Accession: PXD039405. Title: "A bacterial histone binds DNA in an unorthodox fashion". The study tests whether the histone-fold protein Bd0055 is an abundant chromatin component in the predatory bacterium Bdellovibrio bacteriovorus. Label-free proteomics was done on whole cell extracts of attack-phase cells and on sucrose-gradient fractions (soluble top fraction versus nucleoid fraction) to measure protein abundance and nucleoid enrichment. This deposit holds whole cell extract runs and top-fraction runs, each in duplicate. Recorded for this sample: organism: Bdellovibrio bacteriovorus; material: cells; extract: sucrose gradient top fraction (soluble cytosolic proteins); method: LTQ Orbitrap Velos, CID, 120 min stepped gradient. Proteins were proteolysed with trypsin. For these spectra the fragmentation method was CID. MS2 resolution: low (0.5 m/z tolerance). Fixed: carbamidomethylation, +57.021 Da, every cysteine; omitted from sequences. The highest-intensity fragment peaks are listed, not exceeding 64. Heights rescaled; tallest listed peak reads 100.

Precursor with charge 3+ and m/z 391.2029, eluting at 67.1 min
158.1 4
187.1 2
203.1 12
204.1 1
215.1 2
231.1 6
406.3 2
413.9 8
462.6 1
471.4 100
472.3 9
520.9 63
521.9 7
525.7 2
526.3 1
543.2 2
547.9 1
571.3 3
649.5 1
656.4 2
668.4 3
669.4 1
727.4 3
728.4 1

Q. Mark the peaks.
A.
203.1	a2
231.1	b2
413.9	y7²⁺
471.4	y8²⁺
520.9	y9²⁺
543.2	y4
656.4	y5
727.4	y6
728.4	y6 iso1

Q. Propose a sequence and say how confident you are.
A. MVDVALHMQK
Probability: 0.99

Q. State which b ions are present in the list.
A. b2.

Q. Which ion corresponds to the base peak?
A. The peak at m/z 471.4 belongs to y8²⁺, i.e. the last 8 residues (DVALHMQK), charge 2+.

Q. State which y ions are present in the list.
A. y4, y5, y6, y7, y8 and y9.

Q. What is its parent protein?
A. Glyceraldehyde-3-phosphate dehydrogenase (B9G79_13380, A0A1Z3NAJ6, Bdellovibrio bacteriovorus), residues 323 to 332.